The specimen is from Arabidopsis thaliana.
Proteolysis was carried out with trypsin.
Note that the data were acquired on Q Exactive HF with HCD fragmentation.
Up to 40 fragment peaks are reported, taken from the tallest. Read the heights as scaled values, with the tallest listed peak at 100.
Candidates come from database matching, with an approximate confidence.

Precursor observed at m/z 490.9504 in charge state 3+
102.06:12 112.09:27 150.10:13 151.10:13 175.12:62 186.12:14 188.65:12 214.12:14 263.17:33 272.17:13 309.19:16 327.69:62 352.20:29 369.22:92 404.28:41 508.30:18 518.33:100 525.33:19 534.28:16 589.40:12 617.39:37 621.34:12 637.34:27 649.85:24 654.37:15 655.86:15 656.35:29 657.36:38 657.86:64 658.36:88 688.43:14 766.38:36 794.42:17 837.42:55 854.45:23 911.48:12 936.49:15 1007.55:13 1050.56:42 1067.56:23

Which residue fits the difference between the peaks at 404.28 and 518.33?
The observed gap, 114.05, agrees with the residue mass of asparagine (N), 114.04.

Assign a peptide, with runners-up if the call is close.
[+304.2071]-VNVAEERPPR
Estimated probability: 99%

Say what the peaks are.
y1 (175.12) | y2 (272.17) | y3 (369.22) | y4 (525.33) | y4^2 (263.17) | y5 (654.37) | y5^2 (327.69) | y7 (854.45) | y9 (1067.56) | y9^2 (534.28) | b1 (404.28) | b2 (518.33) | b3 (617.39) | b4 (688.43) | y3-17 (352.20) | y4-17 (508.30) | y5-17 (637.34) | y6-17 (766.38) | y7-17 (837.42) | y8-17 (936.49) | a3 (589.40) | internal-NV-28 (186.12) | internal-NV (214.12) | imm E (102.06) | imm R-17 (112.09)

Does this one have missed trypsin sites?
None present.

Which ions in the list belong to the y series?
y1, y2, y3, y4, y5, y7 and y9.

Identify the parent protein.
31 kDa ribonucleoprotein, chloroplastic (CP31A, Q04836), residues 317 to 326; number of other genes with the same peptide: 2.